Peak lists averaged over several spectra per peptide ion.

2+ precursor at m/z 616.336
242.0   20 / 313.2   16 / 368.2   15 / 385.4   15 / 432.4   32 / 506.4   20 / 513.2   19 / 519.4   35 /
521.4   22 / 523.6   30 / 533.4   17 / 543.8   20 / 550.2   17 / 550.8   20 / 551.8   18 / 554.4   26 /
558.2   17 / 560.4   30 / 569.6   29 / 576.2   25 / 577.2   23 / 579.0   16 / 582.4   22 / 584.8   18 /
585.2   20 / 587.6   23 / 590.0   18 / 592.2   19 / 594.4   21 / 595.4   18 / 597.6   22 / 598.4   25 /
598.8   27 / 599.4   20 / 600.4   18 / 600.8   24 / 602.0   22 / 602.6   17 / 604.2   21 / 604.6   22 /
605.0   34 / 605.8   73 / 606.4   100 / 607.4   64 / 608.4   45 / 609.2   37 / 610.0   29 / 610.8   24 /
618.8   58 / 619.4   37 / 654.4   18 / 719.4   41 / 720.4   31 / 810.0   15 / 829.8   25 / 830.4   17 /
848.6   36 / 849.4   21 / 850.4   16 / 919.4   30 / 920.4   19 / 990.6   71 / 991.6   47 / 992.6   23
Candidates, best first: {"LQAAELSSSGLR": "secure, 99%"}
Modified residues: none | Calculated monoisotopic mass: 1230.6568 Da | Share of listed intensity explained: 26% | Bonds covered: 7 of 11
Marked peaks: 432.4 [y4], 519.4 [y5], 606.4 [y6], 719.4 [y7], 848.6 [y8], 919.4 [y9], 990.6 [y10], 313.2 [b3], 513.2 [b5], 849.4 [y8 iso1], 920.4 [y9 iso1], 991.6 [y10 iso1]

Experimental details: Sample from Danio rerio. Which fragmentation method? CID. Fragment tolerance: 0.5 m/z.